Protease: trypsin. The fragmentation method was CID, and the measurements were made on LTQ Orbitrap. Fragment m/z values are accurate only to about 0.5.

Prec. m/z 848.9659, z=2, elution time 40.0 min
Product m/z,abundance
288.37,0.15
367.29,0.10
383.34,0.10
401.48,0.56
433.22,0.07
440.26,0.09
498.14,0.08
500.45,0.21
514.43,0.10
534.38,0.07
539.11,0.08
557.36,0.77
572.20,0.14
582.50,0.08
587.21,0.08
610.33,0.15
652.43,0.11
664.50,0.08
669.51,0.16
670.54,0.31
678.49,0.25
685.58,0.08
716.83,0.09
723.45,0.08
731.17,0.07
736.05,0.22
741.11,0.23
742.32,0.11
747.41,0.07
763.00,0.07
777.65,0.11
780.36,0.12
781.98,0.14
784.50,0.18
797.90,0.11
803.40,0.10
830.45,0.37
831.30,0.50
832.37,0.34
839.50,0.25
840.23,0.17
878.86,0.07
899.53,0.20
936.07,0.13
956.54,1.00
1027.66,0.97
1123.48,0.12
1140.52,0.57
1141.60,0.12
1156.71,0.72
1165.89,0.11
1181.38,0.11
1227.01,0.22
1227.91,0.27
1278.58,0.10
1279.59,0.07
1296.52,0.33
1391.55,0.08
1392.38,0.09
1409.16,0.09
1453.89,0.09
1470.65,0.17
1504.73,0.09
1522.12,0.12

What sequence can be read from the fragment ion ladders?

Precursor at m/z 848.9659 and 2+, hence neutral mass 1695.917 Da.

y series, C-terminal end first, starting from the mass of water plus a proton (19.018):
y2 288.37: +269.35 = possibly L/I + R (order not shown)
y3 401.48: +113.11 = L/I
y4 500.45: +98.97 = V
y5 557.36: +56.91 = G
y6 670.54: +113.18 = L/I
y7 784.50: +113.96 = N
y8 899.53: +115.03 = D
y9 956.54: +57.01 = G
y10 1027.66: +71.12 = A
y11 1156.71: +129.05 = E
y12 1227.91: +71.20 = A
y14 1470.65: +242.74 = possibly D + K/Q, or E + N, or G + W, or R + S (order not shown)
MH+ exceeds the last y ion by 226.27, corresponding to possibly E + P, or L/I + L/I (order not shown)

b ladder as read from the N-terminus, with a proton (1.007) as the base:
b ion 1140.52: +1139.51 = unidentified residues
b ion 1296.52: +156.00 = possibly R, or G + V (order not shown)
Step from the last b ion to MH+ less water: 382.39 = unidentified residues

Together the steps give [226.27 Da][242.74 Da]AEAGDNLGVL[269.35 Da], with each open stretch written as its mass. L = Leu or Ile.

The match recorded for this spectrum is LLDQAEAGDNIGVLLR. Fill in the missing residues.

- LL: calculated 226.168, observed 226.27
- DQ: calculated 243.086, observed 242.74
- LR: calculated 269.185, observed 269.35
Total: 1695.916 Da calculated, 1695.917 Da from the precursor.

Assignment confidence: secure, 99%
Matched peaks: {"y2": 288.37, "y3-18": 383.34, "y3": 401.48, "y4": 500.45, "y10^2": 514.43, "y5": 557.36, "b6-18 or y6-18": 652.43, "y6": 670.54, "y13^2": 678.49, "b7-18": 723.45, "y14^2": 736.05, "b8-18": 780.36, "y7": 784.50, "prec-18^2": 840.23, "y8": 899.53, "y9": 956.54, "y10": 1027.66, "b11-17": 1123.48, "b11": 1140.52, "b11 iso1": 1141.60, "y11": 1156.71, "y12": 1227.91, "b13-18": 1278.58, "b13": 1296.52, "y14-17": 1453.89, "y14": 1470.65, "b15-18": 1504.73}